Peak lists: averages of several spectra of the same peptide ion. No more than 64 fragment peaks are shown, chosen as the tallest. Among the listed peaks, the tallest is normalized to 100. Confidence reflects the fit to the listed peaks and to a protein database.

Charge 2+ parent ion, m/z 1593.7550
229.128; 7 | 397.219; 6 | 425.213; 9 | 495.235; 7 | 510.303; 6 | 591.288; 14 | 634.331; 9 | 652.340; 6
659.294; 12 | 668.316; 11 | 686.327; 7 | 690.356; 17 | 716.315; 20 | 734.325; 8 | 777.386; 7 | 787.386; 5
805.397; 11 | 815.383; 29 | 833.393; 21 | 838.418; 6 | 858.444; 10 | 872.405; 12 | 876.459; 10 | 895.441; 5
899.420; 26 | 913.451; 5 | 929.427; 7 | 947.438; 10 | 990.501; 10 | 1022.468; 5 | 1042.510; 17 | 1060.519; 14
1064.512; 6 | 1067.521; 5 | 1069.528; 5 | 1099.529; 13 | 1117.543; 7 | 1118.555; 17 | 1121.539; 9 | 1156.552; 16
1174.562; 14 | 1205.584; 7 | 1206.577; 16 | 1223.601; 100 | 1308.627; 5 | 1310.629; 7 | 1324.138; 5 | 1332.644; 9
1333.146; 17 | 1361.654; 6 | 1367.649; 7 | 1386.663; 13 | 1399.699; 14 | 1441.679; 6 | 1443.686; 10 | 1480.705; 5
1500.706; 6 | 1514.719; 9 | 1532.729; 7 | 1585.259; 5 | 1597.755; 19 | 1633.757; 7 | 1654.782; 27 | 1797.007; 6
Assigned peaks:
- y8+, 899.420
- y10+, 1069.528
- y12+, 1223.601
- y13+, 1386.663
- y14+, 1443.686
- y15+, 1500.706
- y16+, 1597.755
- y17+, 1654.782
- y30++, 1332.644
- b9+, 734.325
- b10+, 833.393
- b12+, 947.438
- b13+, 1060.519
- b14+, 1117.543
- b15+, 1174.562
- b19+, 1532.729
- y12-H2O+, 1205.584
- y12-NH3+, 1206.577
- y30-NH3++, 1324.138
- b8-H2O+, 659.294
- b9-H2O+, 716.315
- b10-H2O+, 815.383
- b11-H2O+, 872.405
- b12-H2O+, 929.427
- b13-H2O+, 1042.510
- b14-H2O+, 1099.529
- b15-H2O+, 1156.552
- b17-H2O+, 1310.629
- b18-H2O+, 1367.649
- b19-H2O+, 1514.719
- b32-H2O++, 1361.654
- a10+, 805.397
- int(PGGVGG), 425.213
- int(PGGIHE), 591.288
- y30++ 13C, 1333.146
Proposed sequence: FGGFGGPGGVGGLGGPGGFGPGGYPGGIHEVSVNQS
Match probability: 90%
PTMs: none
Calculated monoisotopic mass: 3185.4955 Da
Explained intensity: 70%
Backbone bonds with an ion: 15 of 35
Source protein: Keratin, type II cytoskeletal 2 epidermal (KRT2, P35908)
Order not shown by the fragments: F1-G6, P7-G9, P16-F19, P25-G26, G27-I28, H29-S36

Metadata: The origin of the sample is Homo sapiens. Ions fragmented via HCD.